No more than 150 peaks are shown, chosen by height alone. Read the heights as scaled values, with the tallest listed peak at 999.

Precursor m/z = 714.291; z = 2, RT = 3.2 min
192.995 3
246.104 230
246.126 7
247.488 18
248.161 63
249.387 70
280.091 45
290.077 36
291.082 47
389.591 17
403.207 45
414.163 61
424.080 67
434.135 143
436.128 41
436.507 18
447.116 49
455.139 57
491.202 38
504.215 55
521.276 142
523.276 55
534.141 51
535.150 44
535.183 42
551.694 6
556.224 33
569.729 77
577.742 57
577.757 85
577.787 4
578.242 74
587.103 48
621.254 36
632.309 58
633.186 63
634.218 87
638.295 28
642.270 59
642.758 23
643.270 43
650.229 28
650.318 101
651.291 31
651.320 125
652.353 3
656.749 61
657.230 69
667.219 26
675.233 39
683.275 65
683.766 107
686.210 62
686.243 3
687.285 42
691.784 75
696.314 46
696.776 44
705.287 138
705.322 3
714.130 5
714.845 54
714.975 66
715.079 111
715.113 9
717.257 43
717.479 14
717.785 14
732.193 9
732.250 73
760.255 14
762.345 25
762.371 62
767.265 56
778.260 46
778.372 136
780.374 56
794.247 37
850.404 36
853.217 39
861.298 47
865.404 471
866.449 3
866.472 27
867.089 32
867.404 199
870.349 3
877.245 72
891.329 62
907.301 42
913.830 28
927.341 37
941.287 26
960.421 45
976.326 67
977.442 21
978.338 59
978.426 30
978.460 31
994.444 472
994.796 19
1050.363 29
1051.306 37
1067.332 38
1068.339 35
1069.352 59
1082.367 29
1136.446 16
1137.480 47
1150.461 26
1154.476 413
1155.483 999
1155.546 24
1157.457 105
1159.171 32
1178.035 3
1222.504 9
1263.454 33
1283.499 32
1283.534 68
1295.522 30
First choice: (+57.02)-SEC(+57.02)ESQEC(+57.02)ITK - 70% / SE(+57.02)C(+57.02)ESQEC(+57.02)ITK - 10%
Same sequence; the site is what is uncertain.
Annotated peaks for the first candidate:
- 248.161: y2
- 521.276: y4
- 650.318: y5
- 778.372: y6
- 865.404: y7
- 994.444: y8
- 1154.476: y9
- 577.742: y9 2+
- 1283.534: y10
- 642.270: y10 2+
- 434.135: b3
- 778.260: b6
- 907.301: b7
- 1067.332: b8
- 632.309: y5-H2O
- 977.442: y8-NH3
- 1136.446: y9-H2O
- 760.255: b6-H2O
- 1263.454: b10-H2O
- 246.104: a2
- 705.287: p-H2O 2+
- 578.242: y9 2+ isotope
- 1068.339: b8 isotope

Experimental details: The origin of the sample is Mus musculus. Sample details: material: sperm; genotype: Lrrc23 knockout; extract: urea lysate, trypsin digest. The proteins were cleaved with trypsin. MS/MS acquired on timsTOF Pro.